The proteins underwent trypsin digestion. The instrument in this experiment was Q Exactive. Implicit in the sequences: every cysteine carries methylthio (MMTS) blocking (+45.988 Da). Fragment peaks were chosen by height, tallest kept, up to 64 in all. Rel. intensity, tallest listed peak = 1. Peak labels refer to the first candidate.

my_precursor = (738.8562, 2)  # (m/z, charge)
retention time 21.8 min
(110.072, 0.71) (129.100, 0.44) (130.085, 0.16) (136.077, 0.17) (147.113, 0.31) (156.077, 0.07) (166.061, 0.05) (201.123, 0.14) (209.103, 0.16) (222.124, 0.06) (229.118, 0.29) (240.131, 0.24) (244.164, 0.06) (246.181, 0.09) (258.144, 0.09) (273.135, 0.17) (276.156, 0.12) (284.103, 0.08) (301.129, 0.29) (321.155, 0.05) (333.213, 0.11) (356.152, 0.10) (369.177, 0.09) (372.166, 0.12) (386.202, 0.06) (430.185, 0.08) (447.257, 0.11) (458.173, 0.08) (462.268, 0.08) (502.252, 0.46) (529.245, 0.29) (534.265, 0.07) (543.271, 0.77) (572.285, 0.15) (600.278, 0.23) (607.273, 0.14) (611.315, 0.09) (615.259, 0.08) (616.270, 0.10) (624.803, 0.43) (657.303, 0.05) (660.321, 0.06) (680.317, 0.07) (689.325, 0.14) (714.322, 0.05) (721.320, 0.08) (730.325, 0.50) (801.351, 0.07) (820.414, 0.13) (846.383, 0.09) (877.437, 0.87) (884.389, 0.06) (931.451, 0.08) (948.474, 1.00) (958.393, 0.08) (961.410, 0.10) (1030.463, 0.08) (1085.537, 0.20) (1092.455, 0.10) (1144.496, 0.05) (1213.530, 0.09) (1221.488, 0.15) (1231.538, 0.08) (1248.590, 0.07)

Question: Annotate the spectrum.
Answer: 147.11: y1 +K, 246.18: y2 +V, 333.21: y3 +S, 447.26: y4 +N, 820.41: y8, 877.44: y9 +G, 948.47: y10 +A, 1085.54: y11 +H, 543.27: y11^2, 1248.59: y12 +Y, 624.80: y12^2, 689.33: y13^2 +E, 229.12: b2 +VE, 529.25: b4 +YH, 600.28: b5 +A, 657.30: b6 +G, 714.32: b7 +G, 801.35: b8 +S, 1030.46: b10 +TQ, 1144.50: b11 +N, 1231.54: b12 +S, 616.27: b12^2, 130.09: y1-NH3, 931.45: y10-NH3, 534.27: y11-H2O^2, 680.32: y13-H2O^2, 884.39: b9-H2O, 1213.53: b12-H2O, 201.12: a2, 572.29: a5, 209.10: int(HA), 273.14: int(YH-CO), 301.13: int(YH), 372.17: int(YHA), 110.07: imm. H, 136.08: imm. Y

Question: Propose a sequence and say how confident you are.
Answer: {"VEYHAGGSTQNSVK": 0.99}